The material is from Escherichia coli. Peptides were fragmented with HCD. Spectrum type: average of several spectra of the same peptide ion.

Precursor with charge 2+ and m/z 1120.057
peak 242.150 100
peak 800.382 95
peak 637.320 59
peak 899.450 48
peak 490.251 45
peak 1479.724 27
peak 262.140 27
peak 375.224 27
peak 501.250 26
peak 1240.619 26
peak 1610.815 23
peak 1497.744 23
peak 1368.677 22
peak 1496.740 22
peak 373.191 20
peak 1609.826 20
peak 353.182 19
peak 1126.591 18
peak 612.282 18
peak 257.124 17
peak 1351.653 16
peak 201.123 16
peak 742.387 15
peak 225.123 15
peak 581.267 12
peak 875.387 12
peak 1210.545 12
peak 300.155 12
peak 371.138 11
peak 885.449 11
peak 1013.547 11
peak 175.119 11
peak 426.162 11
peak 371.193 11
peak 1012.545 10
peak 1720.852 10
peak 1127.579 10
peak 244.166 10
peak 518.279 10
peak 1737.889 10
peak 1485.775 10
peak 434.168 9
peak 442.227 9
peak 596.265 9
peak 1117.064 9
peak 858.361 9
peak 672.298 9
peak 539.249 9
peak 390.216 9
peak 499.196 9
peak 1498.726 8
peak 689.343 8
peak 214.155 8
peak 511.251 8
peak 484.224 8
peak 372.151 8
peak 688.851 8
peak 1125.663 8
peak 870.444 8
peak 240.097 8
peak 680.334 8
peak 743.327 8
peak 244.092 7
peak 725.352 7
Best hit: LQMQQLQ[Deamidated]QNNIVYFDLDK, probability 85%; else LQMQQ[Deamidated]LQQNNIVYFDLDK, probability 10%
The fragments leave the site open.
Mods: deamidation on Q7
Matched intensity: 67%
Bonds covered: 15 of 17
From protein: Peptidoglycan-associated lipoprotein (pal, P0A912)
Protein positions: 60-77
Order not shown by the fragments: L1-Q2, D17-K18
Peaks accounted for (first sequence): a2 (214.155), b2-NH3 (225.123), b2 (242.150), int QQ (257.124), y2 (262.140), int QLQ[Deamidated] (371.193), int Q[Deamidated]QN (372.151), b3 (373.191), y3 (375.224), int YFD (426.162), b4-NH3 (484.224), y4 (490.251), b4 (501.250), int YFDL (539.249), b5-NH3 (612.282), y5 (637.320), b6 (742.387), y6 (800.382), y7 (899.450), y8 (1012.545), y8+i (1013.547), y9 (1126.591), y9+i (1127.579), b10-NH3 (1210.545), y10 (1240.619), y11-NH3 (1351.653), y11 (1368.677), y12-H2O (1479.724), y13 (1610.815), y14-H2O (1720.852)